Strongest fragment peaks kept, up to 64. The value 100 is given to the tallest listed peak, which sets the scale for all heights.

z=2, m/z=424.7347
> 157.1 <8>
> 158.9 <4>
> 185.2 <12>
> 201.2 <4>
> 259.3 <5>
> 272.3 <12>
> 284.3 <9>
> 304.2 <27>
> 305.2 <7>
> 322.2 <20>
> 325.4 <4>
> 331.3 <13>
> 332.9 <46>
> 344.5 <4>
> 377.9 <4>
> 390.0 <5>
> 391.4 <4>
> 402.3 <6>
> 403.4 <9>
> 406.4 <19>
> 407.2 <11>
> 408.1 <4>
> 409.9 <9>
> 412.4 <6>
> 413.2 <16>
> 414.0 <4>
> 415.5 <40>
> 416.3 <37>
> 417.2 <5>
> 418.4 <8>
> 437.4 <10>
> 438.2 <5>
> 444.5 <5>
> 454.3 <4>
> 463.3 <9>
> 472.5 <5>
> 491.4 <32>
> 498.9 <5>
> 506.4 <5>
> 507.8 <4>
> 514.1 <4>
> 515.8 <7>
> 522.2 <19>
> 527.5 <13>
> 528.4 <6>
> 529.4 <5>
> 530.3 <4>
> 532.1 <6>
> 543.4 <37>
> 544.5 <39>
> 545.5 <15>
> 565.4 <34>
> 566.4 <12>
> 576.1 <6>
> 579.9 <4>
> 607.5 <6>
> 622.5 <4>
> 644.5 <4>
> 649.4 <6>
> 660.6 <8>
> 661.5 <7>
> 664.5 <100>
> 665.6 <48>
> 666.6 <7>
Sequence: AIVQDFR
Chance of being right: 0.80
Precursor neutral mass: 847.455 Da
Annotation:
322.2	y2
437.4	y3
565.4	y4
664.5	y5
332.9	y5++
185.2	b2
284.3	b3
412.4	b4
527.5	b5
304.2	y2-H2O
157.1	a2 or y1-H2O
415.5	p-H2O++
566.4	y4 iso1
665.6	y5 iso1

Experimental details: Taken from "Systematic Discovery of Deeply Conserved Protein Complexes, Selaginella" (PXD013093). The sample was sourced from Selaginella moellendorffii. Enzyme used for proteolysis: trypsin. Instrument of acquisition: Orbitrap Fusion Lumos. MS2 resolution: low (0.5 m/z tolerance).